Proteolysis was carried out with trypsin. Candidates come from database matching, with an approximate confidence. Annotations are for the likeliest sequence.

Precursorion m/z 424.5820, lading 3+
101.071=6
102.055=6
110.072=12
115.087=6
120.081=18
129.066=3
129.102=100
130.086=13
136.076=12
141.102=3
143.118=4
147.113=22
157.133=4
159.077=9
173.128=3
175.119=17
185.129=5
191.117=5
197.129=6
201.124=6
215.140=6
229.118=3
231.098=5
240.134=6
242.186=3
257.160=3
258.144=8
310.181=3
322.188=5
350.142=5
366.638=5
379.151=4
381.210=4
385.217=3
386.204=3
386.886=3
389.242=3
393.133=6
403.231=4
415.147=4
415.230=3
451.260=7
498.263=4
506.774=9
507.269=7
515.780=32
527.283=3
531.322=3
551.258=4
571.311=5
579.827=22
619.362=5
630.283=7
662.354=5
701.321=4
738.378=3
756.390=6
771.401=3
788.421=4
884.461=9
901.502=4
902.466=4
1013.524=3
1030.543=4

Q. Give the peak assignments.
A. 147.113 -> y1 | 788.421 -> y6 | 901.502 -> y7 | 451.260 -> y7++ | 1030.543 -> y8 | 515.780 -> y8++ | 579.827 -> y9++ | 386.886 -> y9+++ | 242.186 -> b2 | 129.102 -> y1-H2O | 130.086 -> y1-NH3 | 257.160 -> y2-H2O | 258.144 -> y2-NH3 | 771.401 -> y6-NH3 | 386.204 -> y6-NH3++ | 1013.524 -> y8-NH3 | 506.774 -> y8-H2O++ | 507.269 -> y8-NH3++ | 571.311 -> y9-NH3++ | 385.217 -> internal-IDR | 101.071 -> imm Q | 102.055 -> imm E

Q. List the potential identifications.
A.
1. LKEIDRELQK, firm, 99%